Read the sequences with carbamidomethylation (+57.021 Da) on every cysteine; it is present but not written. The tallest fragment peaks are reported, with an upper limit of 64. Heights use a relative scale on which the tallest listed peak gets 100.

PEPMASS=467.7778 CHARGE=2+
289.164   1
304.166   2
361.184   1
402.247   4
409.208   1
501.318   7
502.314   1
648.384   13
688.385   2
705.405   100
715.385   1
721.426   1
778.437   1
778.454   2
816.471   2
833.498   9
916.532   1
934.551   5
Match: TKGFVINR
Match probability: 70%
Next best: TKGFVLNR - 30%
The I/L forms fit the peaks equally well.
Neutral mass: 933.541 Da
Annotated peaks, taking the likeliest candidate: y(2) 289.164, int(GFV) 304.166, y(3) 402.247, y(4) 501.318, y(5) 648.384, y(6)-NH3 688.385, y(6) 705.405, y(7)-NH3 816.471, y(7) 833.498, precursor 934.551

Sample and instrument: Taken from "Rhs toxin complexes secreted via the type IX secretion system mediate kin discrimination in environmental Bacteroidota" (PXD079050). Sampled organism(s): Chryseobacterium nematophagum. Cleaved with trypsin. For these measurements the instrument was timsTOF HT.